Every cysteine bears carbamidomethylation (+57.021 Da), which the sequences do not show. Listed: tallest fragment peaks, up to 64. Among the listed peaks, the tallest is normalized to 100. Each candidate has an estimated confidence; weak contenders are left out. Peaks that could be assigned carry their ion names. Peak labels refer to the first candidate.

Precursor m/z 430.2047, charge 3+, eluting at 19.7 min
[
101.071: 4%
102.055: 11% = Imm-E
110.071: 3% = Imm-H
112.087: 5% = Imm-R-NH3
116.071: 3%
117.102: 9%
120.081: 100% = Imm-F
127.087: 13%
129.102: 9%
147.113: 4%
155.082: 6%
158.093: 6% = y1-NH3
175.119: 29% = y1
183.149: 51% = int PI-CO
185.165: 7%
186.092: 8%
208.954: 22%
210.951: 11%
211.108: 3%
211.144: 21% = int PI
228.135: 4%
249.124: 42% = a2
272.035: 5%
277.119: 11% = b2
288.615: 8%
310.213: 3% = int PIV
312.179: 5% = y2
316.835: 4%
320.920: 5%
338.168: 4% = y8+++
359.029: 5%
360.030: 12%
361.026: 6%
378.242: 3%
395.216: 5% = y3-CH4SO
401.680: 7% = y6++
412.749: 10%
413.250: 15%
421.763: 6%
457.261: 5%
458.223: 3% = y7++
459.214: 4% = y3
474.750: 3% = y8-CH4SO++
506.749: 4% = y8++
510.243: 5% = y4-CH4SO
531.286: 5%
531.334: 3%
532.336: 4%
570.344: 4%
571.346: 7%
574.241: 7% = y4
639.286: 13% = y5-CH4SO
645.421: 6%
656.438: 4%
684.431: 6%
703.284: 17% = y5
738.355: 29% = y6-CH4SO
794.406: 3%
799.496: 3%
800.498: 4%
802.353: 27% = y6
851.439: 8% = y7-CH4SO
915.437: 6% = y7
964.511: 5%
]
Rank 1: FEPIVEDM(ox)HR - 99%
Theoretical neutral mass: 1287.5918 Da; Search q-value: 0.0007; Taxon: Mus musculus; Measured neutral mass: 1287.592 Da

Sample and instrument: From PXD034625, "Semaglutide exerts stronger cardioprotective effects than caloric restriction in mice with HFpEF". Organism: Mus musculus. Sample conditions: material: blood plasma. The protease here was trypsin. Fragmentation used: HCD.